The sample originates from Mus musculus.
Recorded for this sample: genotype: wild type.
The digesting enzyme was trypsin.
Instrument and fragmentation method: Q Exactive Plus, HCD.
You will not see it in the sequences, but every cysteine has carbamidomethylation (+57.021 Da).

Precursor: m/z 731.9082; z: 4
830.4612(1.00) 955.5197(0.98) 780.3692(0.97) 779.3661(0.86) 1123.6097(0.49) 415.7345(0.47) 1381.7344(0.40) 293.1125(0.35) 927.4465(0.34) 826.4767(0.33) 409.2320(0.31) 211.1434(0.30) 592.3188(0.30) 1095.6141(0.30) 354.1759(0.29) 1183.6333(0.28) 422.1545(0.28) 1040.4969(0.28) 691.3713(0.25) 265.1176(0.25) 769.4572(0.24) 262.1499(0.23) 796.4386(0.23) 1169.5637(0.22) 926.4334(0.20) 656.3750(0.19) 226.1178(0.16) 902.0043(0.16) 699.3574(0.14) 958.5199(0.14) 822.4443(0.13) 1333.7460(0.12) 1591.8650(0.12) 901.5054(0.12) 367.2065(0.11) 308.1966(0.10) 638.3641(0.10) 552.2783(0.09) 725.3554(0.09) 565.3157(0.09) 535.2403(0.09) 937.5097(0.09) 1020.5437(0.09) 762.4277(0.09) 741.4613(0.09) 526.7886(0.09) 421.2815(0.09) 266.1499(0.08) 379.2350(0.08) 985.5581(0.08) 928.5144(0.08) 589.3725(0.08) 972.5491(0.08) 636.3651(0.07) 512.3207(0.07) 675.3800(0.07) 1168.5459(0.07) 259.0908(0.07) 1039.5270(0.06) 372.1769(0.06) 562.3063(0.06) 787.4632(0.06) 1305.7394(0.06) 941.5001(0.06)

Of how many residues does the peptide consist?
28 residues long.

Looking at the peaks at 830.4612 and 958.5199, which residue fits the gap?
The two peaks differ by 128.0587; this matches glutamine (Q), residue mass 128.0586.

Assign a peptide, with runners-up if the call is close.
RLLEGSLGEPAPLPLPTPQQPPAGVPHR
Assignment confidence: 99%
Alternatives: none found

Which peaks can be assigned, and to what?
830.4612 → y(8)
955.5197 → b(9)
1123.6097 → b(11)
415.7345 → y(8)++
1381.7344 → y(13)
826.4767 → b(8)
409.2320 → y(3)
211.1434 → internal-PL
592.3188 → y(11)++
1095.6141 → a(11)
354.1759 → internal-PQQ
1183.6333 → y(11)
691.3713 → y(13)++
769.4572 → b(7)
796.4386 → y(15)++
656.3750 → b(6)
226.1178 → internal-PQ
902.0043 → y(17)++ isotope
958.5199 → y(9)
1333.7460 → b(13)
1591.8650 → y(15)
901.5054 → y(17)++
367.2065 → y(7)++
308.1966 → internal-PLP
638.3641 → b(6)-H2O
552.2783 → internal-PTPQQ
565.3157 → y(5)
937.5097 → b(9)-H2O
741.4613 → a(7)
526.7886 → b(10)++
421.2815 → internal-PLPL
266.1499 → internal-PAP
379.2350 → internal-PAPL
985.5581 → y(19)++
928.5144 → y(18)-NH3++
589.3725 → internal-PAPLPL
636.3651 → y(6)
512.3207 → b(4)
562.3063 → b(11)++
941.5001 → y(9)-NH3
Likely interfering peptide: YEELFPAFSDSR (2+, m/z 730.84): y(2) 262.1499, b(2) 293.1125, b(3) 422.1545, b(4) 535.2403, y(7) 779.3661, y(8) 926.4334